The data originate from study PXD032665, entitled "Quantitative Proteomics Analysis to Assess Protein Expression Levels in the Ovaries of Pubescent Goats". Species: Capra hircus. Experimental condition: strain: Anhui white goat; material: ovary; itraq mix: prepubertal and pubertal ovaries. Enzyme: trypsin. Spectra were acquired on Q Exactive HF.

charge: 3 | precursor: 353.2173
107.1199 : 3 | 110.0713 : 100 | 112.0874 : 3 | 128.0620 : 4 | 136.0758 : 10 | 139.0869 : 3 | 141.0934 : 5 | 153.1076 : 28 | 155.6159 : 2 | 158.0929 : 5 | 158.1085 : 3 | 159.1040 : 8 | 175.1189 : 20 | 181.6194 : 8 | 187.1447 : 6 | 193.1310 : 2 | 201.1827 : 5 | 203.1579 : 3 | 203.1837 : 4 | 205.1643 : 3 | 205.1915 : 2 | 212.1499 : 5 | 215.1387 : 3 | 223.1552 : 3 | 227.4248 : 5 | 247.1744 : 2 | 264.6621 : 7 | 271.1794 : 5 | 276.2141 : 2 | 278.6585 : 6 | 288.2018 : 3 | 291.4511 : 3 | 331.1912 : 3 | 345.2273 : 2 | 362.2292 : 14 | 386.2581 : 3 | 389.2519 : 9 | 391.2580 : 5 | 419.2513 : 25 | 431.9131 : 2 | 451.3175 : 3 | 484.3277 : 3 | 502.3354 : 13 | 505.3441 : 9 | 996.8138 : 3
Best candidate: [+304.2054]-GGHLTIR [0.99]
PTMs: an iTRAQ 8-plex tag on the N-terminus | Precursor mass error: -4.4 ppm | Intensity explained: 60% | Bonds covered: 6 of 6 | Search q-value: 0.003 | Neutral mass: 1056.630 Da | Residues whose order the peaks leave open: none
Explained peaks: 110.0713 (Imm-H); 112.0874 (Imm-R-NH3); 158.0929 (y1-NH3); 175.1189 (y1); 187.1447 (internal LT-CO); 215.1387 (internal LT); 271.1794 (y2-NH3); 278.6585 (b3++); 288.2018 (y2); 362.2292 (b1); 389.2519 (y3); 391.2580 (a2); 419.2513 (b2); 484.3277 (y4-H2O); 502.3354 (y4)